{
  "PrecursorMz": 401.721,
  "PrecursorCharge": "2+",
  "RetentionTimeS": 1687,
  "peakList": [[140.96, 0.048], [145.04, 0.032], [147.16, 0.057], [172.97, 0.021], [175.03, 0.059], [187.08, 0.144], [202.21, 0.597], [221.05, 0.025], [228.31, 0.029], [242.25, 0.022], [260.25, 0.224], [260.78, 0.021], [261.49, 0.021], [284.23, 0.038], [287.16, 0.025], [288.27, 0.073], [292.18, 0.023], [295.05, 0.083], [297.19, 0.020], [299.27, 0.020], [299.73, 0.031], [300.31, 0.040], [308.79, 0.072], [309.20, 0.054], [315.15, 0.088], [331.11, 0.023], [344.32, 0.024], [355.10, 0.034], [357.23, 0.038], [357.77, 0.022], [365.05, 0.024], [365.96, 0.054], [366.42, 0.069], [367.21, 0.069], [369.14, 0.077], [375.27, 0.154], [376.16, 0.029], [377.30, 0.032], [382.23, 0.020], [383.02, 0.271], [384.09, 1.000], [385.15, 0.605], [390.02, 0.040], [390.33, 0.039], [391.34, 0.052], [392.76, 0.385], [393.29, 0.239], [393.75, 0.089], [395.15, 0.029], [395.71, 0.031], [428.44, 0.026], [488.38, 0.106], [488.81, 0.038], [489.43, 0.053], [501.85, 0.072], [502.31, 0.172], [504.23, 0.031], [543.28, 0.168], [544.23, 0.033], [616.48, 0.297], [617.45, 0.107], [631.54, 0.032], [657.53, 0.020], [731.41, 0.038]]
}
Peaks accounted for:
mz,ion
147.16,y1
187.08,b2
242.25,y2-H2O
260.25,y2
287.16,a3
297.19,b3-H2O
315.15,b3
375.27,y3
376.16,y3 M+1
392.76,p-H2O 2+
488.38,y4
543.28,b5
544.23,b5 M+1
616.48,y5
617.45,y5 M+1
731.41,y6
Putative peptide: ADQIDLK [99%]
PTMs: none; Formula: C34H59N9O13; Explained intensity: 29%; Bond coverage: 6 of 6; Stretches of unproven order: none

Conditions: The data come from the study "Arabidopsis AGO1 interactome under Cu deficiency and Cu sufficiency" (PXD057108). Derived from Arabidopsis thaliana. Conditions of this sample: strain: Col-0; material: seedlings; time: 12 days growth; extract: Strep-Tactin affinity purification of TST-AGO1 complexes. Protease used: trypsin. MS instrument: Orbitrap Fusion | fragmentation: CID. Low-resolution MS/MS; allow 0.5 m/z on fragment masses.